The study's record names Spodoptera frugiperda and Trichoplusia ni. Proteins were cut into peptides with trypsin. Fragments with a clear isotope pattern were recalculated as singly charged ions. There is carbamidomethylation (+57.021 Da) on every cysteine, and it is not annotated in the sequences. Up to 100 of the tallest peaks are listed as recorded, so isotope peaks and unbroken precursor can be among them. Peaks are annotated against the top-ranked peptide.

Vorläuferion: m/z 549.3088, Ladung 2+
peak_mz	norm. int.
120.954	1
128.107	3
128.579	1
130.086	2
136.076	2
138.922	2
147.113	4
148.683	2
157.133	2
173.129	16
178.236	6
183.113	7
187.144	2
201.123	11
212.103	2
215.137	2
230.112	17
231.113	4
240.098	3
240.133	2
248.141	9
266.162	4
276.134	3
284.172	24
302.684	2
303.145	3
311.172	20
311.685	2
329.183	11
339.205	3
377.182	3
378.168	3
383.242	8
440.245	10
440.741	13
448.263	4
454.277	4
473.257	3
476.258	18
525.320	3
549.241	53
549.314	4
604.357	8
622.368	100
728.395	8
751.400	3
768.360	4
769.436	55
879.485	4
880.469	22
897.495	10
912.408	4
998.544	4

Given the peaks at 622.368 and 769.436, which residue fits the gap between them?
With a residue mass of 147.068, phenylalanine (F) matches the gap of 147.068.

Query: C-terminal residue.
Lysine [K].

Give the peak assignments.
147.113  y1
284.172  y2
383.242  y3
454.277  y4
525.320  y5
622.368  y6
311.685  y6²⁺
769.436  y7
897.495  y8
998.544  y9
201.123  b2
329.183  b3
130.086  y1-NH3
266.162  y2-H2O
880.469  y8-NH3
440.741  y8-NH3²⁺
183.113  b2-H2O
311.172  b3-H2O
173.129  a2
212.103  internal-TQ-H2O
230.112  internal-TQ
240.133  internal-PAA
248.141  internal-QF-CO
276.134  internal-QF
339.205  internal-PAAV
377.182  internal-TQF
231.113  internal-TQ+i

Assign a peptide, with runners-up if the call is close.
VTQFPAAVHK
Probability: 0.99

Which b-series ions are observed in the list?
b2 and b3.

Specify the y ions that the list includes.
y1, y2, y3, y4, y5, y6, y7, y8 and y9.

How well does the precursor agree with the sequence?
The expected m/z is 549.3087, making the error +0.1 ppm.

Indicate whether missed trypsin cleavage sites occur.
The peptide contains none.